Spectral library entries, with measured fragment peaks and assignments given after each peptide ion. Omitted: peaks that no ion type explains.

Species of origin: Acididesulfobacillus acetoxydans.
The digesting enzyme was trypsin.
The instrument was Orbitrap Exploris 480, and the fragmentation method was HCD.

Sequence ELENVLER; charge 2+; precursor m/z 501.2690
102.055 ... 46 a1, 158.094 ... 9 y1-NH3, 175.120 ... 50 y1, 214.120 ... 6 NV internal, 215.140 ... 84 a2, 225.125 ... 24 b2-H2O, 226.084 ... 9 EN-H2O internal, 243.135 ... 18 b2, 244.094 ... 12 EN internal, 304.163 ... 32 y2,
354.168 ... 13 b3-H2O, 417.248 ... 92 y3, 468.210 ... 11 b4-H2O, 516.315 ... 37 y4, 567.281 ... 13 b5-H2O, 613.335 ... 6 y5-NH3, 630.360 ... 89 y5, 741.392 ... 22 y6-H2O, 742.379 ... 22 y6-NH3, 759.403 ... 100 y6
Est. probability: 0.99

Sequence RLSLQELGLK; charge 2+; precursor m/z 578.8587
102.055 ... 13 E immonium, 112.087 ... 17 R-NH3 immonium, 129.103 ... 100 y1-H2O, 130.087 ... 20 y1-NH3, 147.113 ... 50 y1, 260.198 ... 14 y2, 317.220 ... 28 y3, 430.304 ... 23 y4, 598.366 ... 25 b5, 727.414 ... 63 b6,
840.499 ... 16 b7, 897.523 ... 74 b8, 982.602 ... 19 y9-H2O, 1010.602 ... 41 b9
Est. probability: 0.99

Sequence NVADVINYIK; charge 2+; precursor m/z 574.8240
129.103 ... 5 y1-H2O, 130.087 ... 2 y1-NH3, 136.076 ... 4 Y immonium, 143.119 ... 3 VA-CO internal, 147.113 ... 6 y1, 171.114 ... 2 VA internal, 186.125 ... 100 a2, 187.108 ... 2 DV-CO internal, 214.120 ... 31 b2, 215.102 ... 1 DV internal,
228.135 ... 3 IN internal, 250.120 ... 2 NY-CO internal, 260.198 ... 3 y2, 268.131 ... 2 b3-NH3, 278.116 ... 3 NY internal, 285.156 ... 5 b3, 286.139 ... 5 VAD internal, 327.205 ... 2 VIN internal, 383.161 ... 2 b4-NH3, 391.201 ... 6 INY internal,
399.225 ... 3 ADVI internal, 400.181 ... 4 b4, 423.262 ... 8 y3, 442.233 ... 2 DVIN internal, 490.269 ... 2 VINY internal, 520.281 ... 3 y4-NH3, 537.306 ... 13 y4, 566.313 ... 2 parent-NH3++, 650.391 ... 13 y5, 749.460 ... 11 y6,
864.487 ... 22 y7, 935.524 ... 71 y8
Est. probability: 0.99

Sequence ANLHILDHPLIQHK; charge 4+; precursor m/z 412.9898
110.072 ... 100 H immonium, 129.103 ... 14 y1-H2O, 130.087 ... 8 y1-NH3, 147.114 ... 15 y1, 169.062 ... 6 b2-NH3, 183.151 ... 10 PL-CO internal, 186.088 ... 6 b2, 211.146 ... 9 PL internal, 223.157 ... 8 LH-CO internal, 251.151 ... 15 LH internal,
266.164 ... 8 y2-H2O, 284.174 ... 16 y2, 365.197 ... 10 NLH internal, 368.231 ... 44 y6++, 395.206 ... 7 y3-NH3, 436.764 ... 6 y7++, 450.926 ... 7 y11+++, 451.265 ... 12 y11+++ iso1, 478.283 ... 5 NLHI internal, 479.265 ... 14 HILD internal,
488.626 ... 6 y12+++, 488.957 ... 7 y12+++ iso1, 525.317 ... 20 y4, 541.808 ... 5 y9-H2O++, 550.819 ... 10 y9++, 598.351 ... 9 y10-H2O++, 607.356 ... 25 y10++, 638.405 ... 14 y5, 675.894 ... 10 y11++, 735.452 ... 33 y6
Est. probability: 0.99

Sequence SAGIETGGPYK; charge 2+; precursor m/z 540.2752
102.056 ... 2 E immonium, 129.103 ... 13 y1-H2O, 130.087 ... 4 y1-NH3, 131.082 ... 74 a2, 143.119 ... 35 GI-CO internal, 147.114 ... 7 y1, 159.077 ... 45 b2, 171.114 ... 9 GI internal, 215.142 ... 2 IE-CO internal, 216.099 ... 39 b3,
243.137 ... 2 IE internal, 300.158 ... 2 GIE internal, 301.189 ... 20 a4, 310.180 ... 2 y2, 329.185 ... 5 b4, 345.143 ... 2 ETGG internal, 389.223 ... 2 y3-H2O, 407.231 ... 14 y3, 423.724 ... 2 y8-H2O++, 452.236 ... 3 y9-H2O++,
464.252 ... 11 y4, 521.274 ... 22 y5, 531.274 ... 5 parent-H2O++, 604.318 ... 2 y6-H2O, 622.323 ... 48 y6, 733.355 ... 24 y7-H2O, 751.366 ... 100 y7, 864.452 ... 13 y8, 903.464 ... 4 y9-H2O, 921.473 ... 89 y9
Est. probability: 0.99